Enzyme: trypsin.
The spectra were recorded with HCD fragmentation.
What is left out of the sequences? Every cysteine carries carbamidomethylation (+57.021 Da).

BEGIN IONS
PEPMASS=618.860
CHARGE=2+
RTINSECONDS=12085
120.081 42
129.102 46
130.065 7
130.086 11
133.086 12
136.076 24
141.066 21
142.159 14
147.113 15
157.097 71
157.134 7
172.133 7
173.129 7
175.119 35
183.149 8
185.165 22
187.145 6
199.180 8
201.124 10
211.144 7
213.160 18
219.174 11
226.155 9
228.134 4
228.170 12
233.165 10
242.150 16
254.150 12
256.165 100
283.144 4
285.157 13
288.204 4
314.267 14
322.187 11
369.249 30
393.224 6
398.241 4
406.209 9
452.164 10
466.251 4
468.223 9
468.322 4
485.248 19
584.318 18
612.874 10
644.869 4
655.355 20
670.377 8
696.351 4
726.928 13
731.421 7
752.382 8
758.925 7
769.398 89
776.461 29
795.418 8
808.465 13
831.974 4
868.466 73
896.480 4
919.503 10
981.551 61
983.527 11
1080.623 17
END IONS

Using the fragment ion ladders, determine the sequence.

From precursor m/z 618.860 and charge 2+, the neutral mass comes to 1235.705 Da.

y series from the C-terminal end, starting value H2O + H+ (19.018):
y1 175.119: +156.101 = R
y2 322.187: +147.068 = F
y3 485.248: +163.061 = Y
y4 584.318: +99.070 = V
y5 655.355: +71.037 = A
y6 769.398: +114.043 = N
y7 868.466: +99.068 = V
y8 981.551: +113.085 = L/I
y9 1080.623: +99.072 = V
From the final y ion to the whole peptide (MH+): 156.09 = a gap that could be R, or G + V

The b series goes from the N-terminus, and its starting value is a proton (1.007):
b ion 157.097: +156.090 = a gap that could be R, or G + V
b ion 256.165: +99.068 = V
b ion 369.249: +113.084 = L/I
b ion 468.322: +99.073 = V

Putting the steps together: (156.090 Da)VLVNAVYFR. This is not a full sequence. L is written for L/I.

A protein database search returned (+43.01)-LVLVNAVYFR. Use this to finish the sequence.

156.090 Da is (+43.01)-L, whose residues add up to 156.090.
Calculated mass 1235.703 Da; observed 1235.705 Da.

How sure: highly likely
Fragment annotation: y1 (175.119), y2 (322.187), y3 (485.248), y4 (584.318), y5 (655.355), y6 (769.398), y7 (868.466), y8 (981.551), y9 (1080.623), b1 (157.097), b2 (256.165), b3 (369.249), b4 (468.322), y3-NH3 (468.223), a1 (129.102), a2 (228.170), internal VL-CO (185.165), internal VL (213.160), internal VNA (285.157), internal LVNA (398.241), imm. F (120.081), imm. Y (136.076)